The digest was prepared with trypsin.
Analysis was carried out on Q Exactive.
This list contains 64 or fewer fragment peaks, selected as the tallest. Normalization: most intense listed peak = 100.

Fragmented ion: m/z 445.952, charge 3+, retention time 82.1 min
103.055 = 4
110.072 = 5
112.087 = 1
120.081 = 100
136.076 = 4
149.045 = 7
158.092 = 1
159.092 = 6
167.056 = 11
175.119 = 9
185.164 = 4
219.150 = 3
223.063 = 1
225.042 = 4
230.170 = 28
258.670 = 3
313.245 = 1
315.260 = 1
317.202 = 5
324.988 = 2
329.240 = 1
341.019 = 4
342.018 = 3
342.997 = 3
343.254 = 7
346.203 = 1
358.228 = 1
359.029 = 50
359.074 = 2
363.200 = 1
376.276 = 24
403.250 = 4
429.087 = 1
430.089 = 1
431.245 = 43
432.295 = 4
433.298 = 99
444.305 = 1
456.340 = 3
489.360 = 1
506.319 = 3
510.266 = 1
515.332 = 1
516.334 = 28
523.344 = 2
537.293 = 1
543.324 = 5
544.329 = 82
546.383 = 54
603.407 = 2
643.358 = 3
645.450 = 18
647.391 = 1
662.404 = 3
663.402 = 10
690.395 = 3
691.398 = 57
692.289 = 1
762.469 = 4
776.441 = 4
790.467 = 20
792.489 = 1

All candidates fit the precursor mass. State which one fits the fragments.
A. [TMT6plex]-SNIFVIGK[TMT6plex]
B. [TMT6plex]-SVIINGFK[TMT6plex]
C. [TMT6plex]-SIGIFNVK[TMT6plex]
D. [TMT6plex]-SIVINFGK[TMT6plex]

The answer is A. Count of matched b and y ions: 9 for A, 3 for B, 2 for C and 3 for D.

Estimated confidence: confident, 99%
Identified fragments:
m/z 120.081: imm. F
m/z 230.170: intact tag
m/z 317.202: b1
m/z 376.276: y1
m/z 403.250: a2
m/z 431.245: b2
m/z 433.298: y2
m/z 516.334: a3
m/z 544.329: b3
m/z 546.383: y3
m/z 645.450: y4
m/z 663.402: a4
m/z 691.398: b4
m/z 762.469: a5
m/z 790.467: b5